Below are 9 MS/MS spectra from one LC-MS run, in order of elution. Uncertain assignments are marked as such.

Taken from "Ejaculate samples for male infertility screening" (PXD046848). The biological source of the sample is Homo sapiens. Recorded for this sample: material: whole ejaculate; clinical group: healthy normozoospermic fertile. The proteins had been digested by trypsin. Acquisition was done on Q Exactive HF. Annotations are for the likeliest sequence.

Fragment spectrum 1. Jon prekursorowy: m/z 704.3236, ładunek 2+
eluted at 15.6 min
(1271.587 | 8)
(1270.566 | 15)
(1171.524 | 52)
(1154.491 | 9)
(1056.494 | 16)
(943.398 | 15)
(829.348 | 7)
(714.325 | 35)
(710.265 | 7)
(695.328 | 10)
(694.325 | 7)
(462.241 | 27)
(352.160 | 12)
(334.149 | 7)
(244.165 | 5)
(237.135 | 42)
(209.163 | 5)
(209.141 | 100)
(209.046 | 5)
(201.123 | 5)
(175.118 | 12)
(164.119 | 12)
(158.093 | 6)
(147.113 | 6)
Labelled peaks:
mz,ion
175.118,y1
462.241,y3
714.325,y5
829.348,y6
943.398,y7
1056.494,y8
1171.524,y9
1270.566,y10
237.135,b2
352.160,b3
694.325,b6
158.093,y1-NH3
1154.491,y9-NH3
334.149,b3-H2O
209.141,a2
695.328,p-H2O^2
Candidate: HVDINDHDWTR (confidence 99%)

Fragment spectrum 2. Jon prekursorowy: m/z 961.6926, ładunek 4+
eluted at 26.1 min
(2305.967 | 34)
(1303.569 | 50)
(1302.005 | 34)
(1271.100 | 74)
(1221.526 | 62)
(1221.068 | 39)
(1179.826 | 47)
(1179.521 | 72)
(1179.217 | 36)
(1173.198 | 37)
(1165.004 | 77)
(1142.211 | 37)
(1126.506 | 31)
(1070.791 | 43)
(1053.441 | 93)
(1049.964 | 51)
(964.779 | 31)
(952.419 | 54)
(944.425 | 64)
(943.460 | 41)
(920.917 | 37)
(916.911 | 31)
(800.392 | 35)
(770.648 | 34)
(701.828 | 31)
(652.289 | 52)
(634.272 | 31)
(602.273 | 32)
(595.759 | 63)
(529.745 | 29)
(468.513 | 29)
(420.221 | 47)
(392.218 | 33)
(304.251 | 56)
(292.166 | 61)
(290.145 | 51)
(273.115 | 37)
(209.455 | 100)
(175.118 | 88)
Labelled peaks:
mz,ion
175.118,y1
290.145,y2
952.419,y7
1053.441,y8
916.911,y15^2
1049.964,y17^2
1165.004,y19^2
1221.526,y20^2
1271.100,y21^2
920.917,y31^4
292.166,b2
420.221,b3
595.759,b10^2
1303.569,b11
652.289,b11^2
701.828,b12^2
964.779,b25^3
273.115,y2-NH3
800.392,b14-NH3^2
Candidate: YKQESSESHNIVITEHEVAQ(deam)DDHLTQQYNEDR (confidence 70%); or YKQESSESHNIVITEHEVAQDDHLTQQYNEDR isolated at M+1 (confidence 10%)
Either deamidation, or the instrument picked a heavier isotope.

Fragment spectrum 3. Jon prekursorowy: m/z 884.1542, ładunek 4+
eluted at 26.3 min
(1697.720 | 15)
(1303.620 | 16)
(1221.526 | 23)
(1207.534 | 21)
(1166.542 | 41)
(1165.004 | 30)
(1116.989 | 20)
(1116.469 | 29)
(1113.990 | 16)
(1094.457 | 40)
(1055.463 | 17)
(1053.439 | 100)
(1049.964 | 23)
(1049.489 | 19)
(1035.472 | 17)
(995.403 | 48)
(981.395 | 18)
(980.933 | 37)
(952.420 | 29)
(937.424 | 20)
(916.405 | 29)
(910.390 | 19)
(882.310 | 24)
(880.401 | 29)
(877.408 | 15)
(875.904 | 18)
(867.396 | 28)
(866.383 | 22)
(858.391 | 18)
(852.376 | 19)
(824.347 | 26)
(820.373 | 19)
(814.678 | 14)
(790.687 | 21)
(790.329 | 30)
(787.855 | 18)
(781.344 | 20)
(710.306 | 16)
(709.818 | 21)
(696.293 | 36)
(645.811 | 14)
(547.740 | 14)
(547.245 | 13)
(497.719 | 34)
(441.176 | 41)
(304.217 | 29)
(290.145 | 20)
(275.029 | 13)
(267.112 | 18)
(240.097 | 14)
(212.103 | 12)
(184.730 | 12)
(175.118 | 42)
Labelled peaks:
mz,ion
175.118,y1
290.145,y2
696.293,y5
824.347,y6
952.420,y7
1053.439,y8
1166.542,y9
1303.620,y10
709.818,y11^2
916.405,y15^2
980.933,y16^2
1113.990,y18^2
240.097,b2-H2O
882.310,b8-NH3
441.176,b8-H2O^2
995.403,b9-NH3
497.719,b9-H2O^2
1094.457,b10-NH3
547.245,b10-H2O^2
547.740,b10-NH3^2
645.811,b12-NH3^2
1049.489,b19-H2O^2
1049.964,b19-NH3^2
Candidate: QESSESHNIVIT(-h2o)EHEVAQDDHLTQQYNEDR (confidence 15%); or QESSES(-h2o)HNIVITEHEVAQDDHLTQQYNEDR (confidence 15%); or QES(-h2o)SESHNIVITEHEVAQDDHLTQQYNEDR (confidence 15%); or QESS(-h2o)ESHNIVITEHEVAQDDHLTQQYNEDR (confidence 15%)
Too few site-determining ions to place the modification firmly.

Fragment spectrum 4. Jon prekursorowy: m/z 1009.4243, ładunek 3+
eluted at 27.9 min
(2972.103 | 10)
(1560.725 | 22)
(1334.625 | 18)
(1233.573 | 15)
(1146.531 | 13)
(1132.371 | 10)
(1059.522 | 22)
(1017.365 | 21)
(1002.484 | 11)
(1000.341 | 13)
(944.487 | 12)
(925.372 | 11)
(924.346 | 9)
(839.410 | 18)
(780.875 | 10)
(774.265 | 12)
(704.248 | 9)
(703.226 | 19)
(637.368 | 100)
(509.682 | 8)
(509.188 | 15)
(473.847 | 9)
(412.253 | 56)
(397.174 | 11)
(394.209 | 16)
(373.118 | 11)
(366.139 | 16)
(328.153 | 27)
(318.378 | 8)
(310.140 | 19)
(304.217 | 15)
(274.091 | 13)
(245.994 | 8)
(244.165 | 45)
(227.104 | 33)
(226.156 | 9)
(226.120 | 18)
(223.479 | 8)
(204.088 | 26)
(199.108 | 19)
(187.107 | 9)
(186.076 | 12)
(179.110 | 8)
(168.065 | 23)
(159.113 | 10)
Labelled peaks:
mz,ion
244.165,y2
412.253,y4
637.368,y6
839.410,y8
1002.484,y9
1059.522,y10
1146.531,y11
1233.573,y12
1334.625,y13
1560.725,y15
780.875,y15^2
187.107,b2
226.156,y2-H2O
159.113,a2
199.108,PE-CO internal
226.120,PQ internal
227.104,PE internal
310.140,PET-H2O internal
328.153,PET internal
373.118,PC(cam)D internal
394.209,PQPA internal
Candidate: SVPC(cam)DSNEANEMMPETSSGYSDPQPAPK isolated at M+1 (confidence 80%)

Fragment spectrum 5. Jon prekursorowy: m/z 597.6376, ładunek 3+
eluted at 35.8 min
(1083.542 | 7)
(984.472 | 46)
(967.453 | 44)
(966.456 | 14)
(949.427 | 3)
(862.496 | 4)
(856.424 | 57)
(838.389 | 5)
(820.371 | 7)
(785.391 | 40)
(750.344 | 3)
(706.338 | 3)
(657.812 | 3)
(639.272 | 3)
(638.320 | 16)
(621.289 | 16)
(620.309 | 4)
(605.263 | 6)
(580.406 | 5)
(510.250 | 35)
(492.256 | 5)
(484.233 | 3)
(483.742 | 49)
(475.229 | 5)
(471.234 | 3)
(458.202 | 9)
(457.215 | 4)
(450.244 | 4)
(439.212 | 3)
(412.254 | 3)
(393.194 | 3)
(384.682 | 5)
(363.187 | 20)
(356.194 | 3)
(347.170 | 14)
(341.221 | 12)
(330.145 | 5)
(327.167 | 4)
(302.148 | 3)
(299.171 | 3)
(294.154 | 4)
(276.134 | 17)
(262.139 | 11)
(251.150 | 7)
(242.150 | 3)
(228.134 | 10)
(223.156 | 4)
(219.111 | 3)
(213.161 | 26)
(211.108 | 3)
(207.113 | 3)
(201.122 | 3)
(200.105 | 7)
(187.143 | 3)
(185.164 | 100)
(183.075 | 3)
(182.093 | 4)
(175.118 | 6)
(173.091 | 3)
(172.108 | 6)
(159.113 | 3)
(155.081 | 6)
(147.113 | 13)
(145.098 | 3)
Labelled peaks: no ion series assigned
Candidate: no peptide assigned

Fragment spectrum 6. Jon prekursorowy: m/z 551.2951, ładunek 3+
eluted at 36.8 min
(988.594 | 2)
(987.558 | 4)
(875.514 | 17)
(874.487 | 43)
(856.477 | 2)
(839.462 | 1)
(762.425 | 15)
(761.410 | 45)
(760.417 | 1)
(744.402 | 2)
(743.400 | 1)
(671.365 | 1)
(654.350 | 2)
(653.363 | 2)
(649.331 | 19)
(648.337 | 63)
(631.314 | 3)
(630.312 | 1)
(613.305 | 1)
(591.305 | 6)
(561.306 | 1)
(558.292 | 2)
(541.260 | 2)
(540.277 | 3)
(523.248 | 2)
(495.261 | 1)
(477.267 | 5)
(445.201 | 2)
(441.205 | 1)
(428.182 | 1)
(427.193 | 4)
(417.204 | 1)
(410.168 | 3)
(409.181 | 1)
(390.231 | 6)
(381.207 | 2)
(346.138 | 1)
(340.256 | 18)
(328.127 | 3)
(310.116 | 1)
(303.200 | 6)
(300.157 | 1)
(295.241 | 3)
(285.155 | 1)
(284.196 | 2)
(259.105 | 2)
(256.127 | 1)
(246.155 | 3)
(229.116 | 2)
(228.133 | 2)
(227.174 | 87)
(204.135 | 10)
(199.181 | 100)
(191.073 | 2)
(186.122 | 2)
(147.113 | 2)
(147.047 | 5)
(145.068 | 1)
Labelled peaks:
mz,ion
147.113,y1
204.135,y2
761.410,y7
381.207,y7^2
874.487,y8
987.558,y9
186.122,y2-H2O
743.400,y7-H2O
856.477,y8-H2O
744.402,y7-H2O iso1
Candidate: EQYDKILDLIESGK isolated at M+1 (confidence 35%)

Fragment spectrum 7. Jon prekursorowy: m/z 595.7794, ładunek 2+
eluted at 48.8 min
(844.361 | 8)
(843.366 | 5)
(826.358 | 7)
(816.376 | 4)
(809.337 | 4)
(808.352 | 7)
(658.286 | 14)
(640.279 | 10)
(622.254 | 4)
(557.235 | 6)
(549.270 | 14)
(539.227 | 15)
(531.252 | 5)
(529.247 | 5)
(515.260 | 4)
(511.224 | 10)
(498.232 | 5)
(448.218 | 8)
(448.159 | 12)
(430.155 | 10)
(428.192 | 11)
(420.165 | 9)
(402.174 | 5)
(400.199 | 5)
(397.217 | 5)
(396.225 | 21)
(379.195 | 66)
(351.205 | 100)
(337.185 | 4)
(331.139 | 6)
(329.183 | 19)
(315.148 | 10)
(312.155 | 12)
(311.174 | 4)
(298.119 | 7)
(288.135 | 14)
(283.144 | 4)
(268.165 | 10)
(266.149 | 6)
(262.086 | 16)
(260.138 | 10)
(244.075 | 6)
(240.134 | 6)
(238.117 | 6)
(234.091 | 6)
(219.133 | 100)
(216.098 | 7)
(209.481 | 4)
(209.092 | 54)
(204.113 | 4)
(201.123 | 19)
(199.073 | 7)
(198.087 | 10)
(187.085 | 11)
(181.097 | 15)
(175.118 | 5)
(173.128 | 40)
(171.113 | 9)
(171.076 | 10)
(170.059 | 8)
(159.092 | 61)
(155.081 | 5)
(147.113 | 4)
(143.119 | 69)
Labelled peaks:
mz,ion
219.133,y2
557.235,b5
658.286,b6
844.361,b7
201.123,y2-H2O
329.183,y3-H2O
515.260,y4-H2O
209.092,b2-H2O
379.195,b4-H2O
539.227,b5-H2O
640.279,b6-H2O
826.358,b7-H2O
529.247,a5
816.376,a7
268.165,PGL internal
402.174,WQS internal
159.092,immonium W
Candidate: EPGLC(cam)TWQSL (confidence 80%)

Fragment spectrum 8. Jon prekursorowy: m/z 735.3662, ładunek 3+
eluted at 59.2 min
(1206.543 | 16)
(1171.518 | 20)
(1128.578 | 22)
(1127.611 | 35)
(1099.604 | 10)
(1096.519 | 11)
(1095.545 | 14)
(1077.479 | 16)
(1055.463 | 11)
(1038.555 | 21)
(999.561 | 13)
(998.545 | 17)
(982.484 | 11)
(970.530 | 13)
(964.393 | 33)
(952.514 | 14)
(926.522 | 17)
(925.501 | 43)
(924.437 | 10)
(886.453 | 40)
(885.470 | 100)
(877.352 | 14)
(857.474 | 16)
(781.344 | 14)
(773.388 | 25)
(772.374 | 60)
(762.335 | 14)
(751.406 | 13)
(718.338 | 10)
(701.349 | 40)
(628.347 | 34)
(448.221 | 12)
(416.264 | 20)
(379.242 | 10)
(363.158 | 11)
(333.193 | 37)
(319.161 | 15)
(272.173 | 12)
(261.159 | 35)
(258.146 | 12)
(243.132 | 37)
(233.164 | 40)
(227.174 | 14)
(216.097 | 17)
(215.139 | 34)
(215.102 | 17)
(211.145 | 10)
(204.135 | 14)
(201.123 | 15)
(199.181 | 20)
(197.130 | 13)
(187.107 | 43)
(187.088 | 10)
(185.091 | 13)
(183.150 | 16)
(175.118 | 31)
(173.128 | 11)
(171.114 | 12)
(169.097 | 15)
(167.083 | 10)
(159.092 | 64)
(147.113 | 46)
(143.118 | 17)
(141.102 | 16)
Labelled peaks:
mz,ion
147.113,y1
333.193,y2
448.221,y3
762.335,y6
877.352,y7
964.393,y8
1077.479,y9
1206.543,y10
701.349,b6
772.374,b7
885.470,b8
998.545,b9
216.097,y3-NH3^2
159.092,immonium W
Candidate: RGLC(cam)VDALIELSDENADWK (confidence 99%)

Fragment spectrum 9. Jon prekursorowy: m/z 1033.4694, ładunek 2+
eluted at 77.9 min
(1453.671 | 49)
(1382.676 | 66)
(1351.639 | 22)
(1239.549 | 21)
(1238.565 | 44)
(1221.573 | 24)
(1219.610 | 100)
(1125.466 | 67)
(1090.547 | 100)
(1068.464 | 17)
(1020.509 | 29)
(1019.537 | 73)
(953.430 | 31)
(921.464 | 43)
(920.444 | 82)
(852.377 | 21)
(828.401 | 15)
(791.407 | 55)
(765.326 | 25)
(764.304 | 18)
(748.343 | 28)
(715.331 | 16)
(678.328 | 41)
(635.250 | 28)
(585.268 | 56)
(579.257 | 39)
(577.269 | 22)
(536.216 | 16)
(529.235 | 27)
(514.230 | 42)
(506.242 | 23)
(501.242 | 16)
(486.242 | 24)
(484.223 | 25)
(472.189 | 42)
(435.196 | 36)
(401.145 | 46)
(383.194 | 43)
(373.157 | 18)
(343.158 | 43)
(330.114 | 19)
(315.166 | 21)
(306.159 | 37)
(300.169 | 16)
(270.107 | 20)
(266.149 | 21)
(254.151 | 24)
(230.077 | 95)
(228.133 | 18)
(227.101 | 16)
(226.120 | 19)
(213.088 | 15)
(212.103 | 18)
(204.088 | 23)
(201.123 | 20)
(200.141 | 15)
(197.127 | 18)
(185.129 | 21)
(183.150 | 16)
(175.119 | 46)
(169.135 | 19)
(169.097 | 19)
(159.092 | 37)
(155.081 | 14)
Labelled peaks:
mz,ion
435.196,y4
579.257,y6
765.326,y7
852.377,y8
953.430,y9
1125.466,y11
1238.565,y12
1351.639,y13
230.077,b2
343.158,b3
529.235,b4
715.331,b5
828.401,b6
200.141,y2-H2O
201.123,y2-NH3
315.166,a3
159.092,immonium W
Candidate: N(deam)NIWWLIGDTSWGSGC(cam)AK (confidence 70%); or NN(deam)IWWLIGDTSWGSGC(cam)AK (confidence 30%)
Too few site-determining ions to place the modification firmly.